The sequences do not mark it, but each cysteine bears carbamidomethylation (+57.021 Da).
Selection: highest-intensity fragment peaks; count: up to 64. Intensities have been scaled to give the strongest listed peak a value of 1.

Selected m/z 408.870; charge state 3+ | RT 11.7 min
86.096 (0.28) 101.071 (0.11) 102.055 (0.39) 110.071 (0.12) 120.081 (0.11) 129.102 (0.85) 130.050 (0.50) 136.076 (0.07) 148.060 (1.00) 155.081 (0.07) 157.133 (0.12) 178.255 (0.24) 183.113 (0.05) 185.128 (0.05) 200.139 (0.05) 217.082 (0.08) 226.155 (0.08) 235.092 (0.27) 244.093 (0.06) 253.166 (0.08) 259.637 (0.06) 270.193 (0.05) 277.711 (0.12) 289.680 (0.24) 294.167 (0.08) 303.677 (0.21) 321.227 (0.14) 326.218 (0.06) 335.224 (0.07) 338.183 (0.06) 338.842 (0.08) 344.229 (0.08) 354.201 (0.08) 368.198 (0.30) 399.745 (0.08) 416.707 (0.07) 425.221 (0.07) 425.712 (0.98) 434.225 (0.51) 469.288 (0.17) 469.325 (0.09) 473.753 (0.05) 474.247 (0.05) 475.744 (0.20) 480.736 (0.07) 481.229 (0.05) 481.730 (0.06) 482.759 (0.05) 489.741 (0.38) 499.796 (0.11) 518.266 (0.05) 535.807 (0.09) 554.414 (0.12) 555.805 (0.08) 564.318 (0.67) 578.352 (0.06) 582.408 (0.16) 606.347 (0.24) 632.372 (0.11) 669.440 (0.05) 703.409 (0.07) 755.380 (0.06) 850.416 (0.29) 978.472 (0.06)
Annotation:
m/z 148.060: y1 +E
m/z 270.193: b2 +LR
m/z 469.288: b4 +AQ
m/z 606.347: b5 +H
m/z 303.677: b5++
m/z 368.198: b6++ +E
m/z 850.416: b7 +D
m/z 425.712: b7++
m/z 978.472: b8 +Q
m/z 489.741: b8++
m/z 130.050: y1-H2O
m/z 253.166: b2-NH3
m/z 416.707: b7-H2O++
m/z 480.736: b8-H2O++
m/z 481.229: b8-NH3++
m/z 578.352: a5
m/z 244.093: internal-DQ
m/z 86.096: Imm-L/I
m/z 101.071: Imm-Q
m/z 102.055: Imm-E
m/z 110.071: Imm-H
m/z 481.730: b8-NH3++ 13C
First choice: LRAQHEDQVE (0.99)
Modified residues: none
Molecular formula: C50H81N17O19
Theoretical neutral mass: 1223.5895 Da
Source protein: Prelamin-A/C (LMNA, P02545)
Protein's organism: Homo sapiens
Neutral mass: 1223.588 Da

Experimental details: Species sampled: Homo sapiens. Sample conditions: material: cell lysate affinity pull-down; extract: anti-HA pull-down. Protein digestion was performed with Glu-C. The measurements used Orbitrap Fusion Lumos as the mass spectrometer and HCD for fragmentation.